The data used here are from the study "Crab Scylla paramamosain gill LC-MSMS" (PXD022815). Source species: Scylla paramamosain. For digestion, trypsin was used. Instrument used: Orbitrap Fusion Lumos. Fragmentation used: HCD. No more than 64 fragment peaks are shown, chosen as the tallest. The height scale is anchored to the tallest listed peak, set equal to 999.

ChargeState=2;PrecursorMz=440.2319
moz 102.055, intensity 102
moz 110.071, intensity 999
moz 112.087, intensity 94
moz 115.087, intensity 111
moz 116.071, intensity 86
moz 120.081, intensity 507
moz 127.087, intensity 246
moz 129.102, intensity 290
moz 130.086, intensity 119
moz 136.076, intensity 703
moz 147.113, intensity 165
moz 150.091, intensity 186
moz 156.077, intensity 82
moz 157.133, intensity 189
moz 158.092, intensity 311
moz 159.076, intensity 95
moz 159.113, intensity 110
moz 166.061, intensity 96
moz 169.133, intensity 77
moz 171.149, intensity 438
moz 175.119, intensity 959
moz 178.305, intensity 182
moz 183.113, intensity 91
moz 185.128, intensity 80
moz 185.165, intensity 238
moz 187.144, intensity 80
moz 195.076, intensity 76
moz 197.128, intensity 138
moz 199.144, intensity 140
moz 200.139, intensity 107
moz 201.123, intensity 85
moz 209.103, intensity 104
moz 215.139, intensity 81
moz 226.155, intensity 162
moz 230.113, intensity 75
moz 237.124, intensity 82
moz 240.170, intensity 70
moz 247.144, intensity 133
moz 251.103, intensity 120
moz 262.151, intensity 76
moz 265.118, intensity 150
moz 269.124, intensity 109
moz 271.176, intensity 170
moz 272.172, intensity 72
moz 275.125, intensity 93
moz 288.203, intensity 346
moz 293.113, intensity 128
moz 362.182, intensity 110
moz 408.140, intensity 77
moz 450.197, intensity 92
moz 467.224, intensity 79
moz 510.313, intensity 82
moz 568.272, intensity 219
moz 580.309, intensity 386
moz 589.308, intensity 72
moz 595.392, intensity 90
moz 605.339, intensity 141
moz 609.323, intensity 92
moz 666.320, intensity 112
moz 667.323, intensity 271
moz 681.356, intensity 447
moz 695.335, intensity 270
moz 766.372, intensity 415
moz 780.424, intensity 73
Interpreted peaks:
175.12	y1
136.08	Imm-Y
766.37	y6
580.31	y4
288.20	y2
158.09	y1-NH3
695.34	y5
157.13	a2
271.18	y2-NH3
102.06	Imm-E
112.09	Imm-R-NH3
185.13	b2
408.14	int(DYE)
Top candidate: IADYELR
Confidence in the match: very likely, 95%
Mods: none | Calculated mass: 878.4498 Da | Explained intensity: 34% | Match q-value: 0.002